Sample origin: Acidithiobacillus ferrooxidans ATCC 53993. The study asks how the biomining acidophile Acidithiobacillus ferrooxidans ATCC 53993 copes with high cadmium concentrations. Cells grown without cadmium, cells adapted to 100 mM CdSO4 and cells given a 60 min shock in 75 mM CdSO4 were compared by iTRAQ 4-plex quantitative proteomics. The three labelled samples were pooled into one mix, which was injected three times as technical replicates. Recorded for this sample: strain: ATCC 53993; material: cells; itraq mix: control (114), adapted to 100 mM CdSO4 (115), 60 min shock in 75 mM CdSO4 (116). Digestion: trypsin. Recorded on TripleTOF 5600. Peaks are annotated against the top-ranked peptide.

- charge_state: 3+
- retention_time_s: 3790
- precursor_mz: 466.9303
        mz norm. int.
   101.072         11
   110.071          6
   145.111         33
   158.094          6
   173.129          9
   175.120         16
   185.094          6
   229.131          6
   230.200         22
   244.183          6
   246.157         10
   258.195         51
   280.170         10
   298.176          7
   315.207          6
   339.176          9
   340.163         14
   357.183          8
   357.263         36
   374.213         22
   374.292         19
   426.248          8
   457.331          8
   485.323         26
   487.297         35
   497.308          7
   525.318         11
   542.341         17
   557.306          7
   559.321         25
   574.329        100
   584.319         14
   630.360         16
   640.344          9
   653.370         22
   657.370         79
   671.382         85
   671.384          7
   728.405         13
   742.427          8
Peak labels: y5 = 574.33; b5 = 657.37; b1 = 258.20; b2 = 357.26; y4 = 487.30; intact tag = 145.11; b3 = 485.32; y6-H2O = 653.37; y3 = 374.21; a1 = 230.20; b4 = 542.34; y1 = 175.12; b6 = 728.41; imm. Q = 101.07; b4-NH3 = 525.32; y2 = 246.16; b5-NH3 = 640.34; a3 = 457.33; y3-NH3 = 357.18; y7 = 742.43; y6 = 671.38; int(PSL) = 298.18; y5-NH3 = 557.31; y1-NH3 = 158.09; int(PS) = 185.09; y2-NH3 = 229.13
Best candidate: (itraq4)-LVQGDAPSLQAR [confident]
Modified residues: an iTRAQ 4-plex tag on the N-terminus
Elemental formula: C57[13C]3H103N18[15N]O19
Monoisotopic mass: 1397.7749 Da
Cleavages seen: 11 of 11
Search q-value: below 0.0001
Source protein: Uncharacterized protein (DN052_09715, A0A2W1K3F0)
Taxon: Acidithiobacillus ferrooxidans
Measured neutral mass: 1397.769 Da